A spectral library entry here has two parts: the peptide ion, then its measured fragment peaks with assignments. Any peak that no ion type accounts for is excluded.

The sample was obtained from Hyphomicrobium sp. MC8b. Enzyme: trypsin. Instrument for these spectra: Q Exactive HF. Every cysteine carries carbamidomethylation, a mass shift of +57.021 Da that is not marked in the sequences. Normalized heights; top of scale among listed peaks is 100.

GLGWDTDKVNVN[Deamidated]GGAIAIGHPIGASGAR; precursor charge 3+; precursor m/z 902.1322
- picco 186.124: 2.8 internal VN-CO
- picco 195.088: 7.7 internal GH
- picco 211.143: 5.2 internal PI
- picco 214.118: 2.8 internal VN
- picco 216.112: 3.0 internal GW-CO
- picco 228.136: 1.9 b3
- picco 244.107: 6.6 internal GW
- picco 268.166: 2.3 internal PIG
- picco 301.113: 2.5 internal N[Deamidated]GGA
- picco 308.172: 2.6 internal IGH
- picco 359.135: 2.1 internal GWD
- picco 364.705: 4.6 y8 2+
- picco 390.210: 1.9 y4
- picco 433.233: 2.8 y9 2+
- picco 518.271: 13.2 y6
- picco 553.802: 2.3 y12 2+
- picco 631.351: 6.5 y7
- picco 702.888: 2.5 y16 2+
- picco 710.390: 5.3 y8-H2O
- picco 711.385: 7.3 y8-NH3
- picco 728.405: 100.0 y8
- picco 745.307: 1.9 b7
- picco 760.398: 6.1 y17 2+
- picco 865.463: 16.4 y9
- picco 922.485: 49.5 y10
- picco 954.477: 2.5 b9-H2O
- picco 972.479: 9.1 b9
- picco 1035.569: 21.0 y11
- picco 1086.531: 6.8 b10
- picco 1106.610: 28.8 y12
- picco 1185.587: 8.5 b11
- picco 1219.683: 6.0 y13
- picco 1404.750: 6.3 y16
- picco 1405.757: 8.0 y16 13C
- picco 1485.690: 4.7 b15
- picco 1519.811: 9.9 y17
- picco 1839.905: 2.1 b19
ID confidence: 98%

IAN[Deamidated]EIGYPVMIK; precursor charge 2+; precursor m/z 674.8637
- picco 102.055: 8.9 E immonium
- picco 129.102: 18.8 y1-H2O
- picco 130.086: 19.9 y1-NH3
- picco 136.076: 18.8 Y immonium
- picco 147.112: 33.6 y1
- picco 157.133: 78.2 a2
- picco 169.134: 26.6 internal PV-CO
- picco 185.129: 55.8 b2
- picco 187.070: 34.0 internal AN[Deamidated]
- picco 197.129: 48.1 internal PV
- picco 215.138: 7.0 internal EI-CO
- picco 217.082: 22.2 internal N[Deamidated]E-CO
- picco 217.137: 4.9 internal MI-CO
- picco 225.124: 4.5 internal EI-H2O
- picco 243.132: 4.9 internal EI
- picco 245.076: 57.5 internal N[Deamidated]E
- picco 245.131: 4.8 internal MI
- picco 260.197: 20.7 y2
- picco 300.155: 59.3 b3
- picco 316.114: 34.6 internal AN[Deamidated]E
- picco 318.145: 19.9 internal GYP
- picco 328.169: 70.3 internal PVM
- picco 358.160: 24.2 internal N[Deamidated]EI
- picco 391.237: 43.7 y3
- picco 401.202: 21.2 a4
- picco 417.214: 16.2 internal GYPV
- picco 429.196: 25.2 b4
- picco 441.253: 20.3 internal PVMI
- picco 587.359: 100.0 y5
- picco 750.430: 14.5 y6
- picco 807.446: 57.7 y7
- picco 920.522: 17.8 y8
- picco 1164.591: 5.2 y10
- picco 1235.623: 7.3 y11
ID confidence: 99%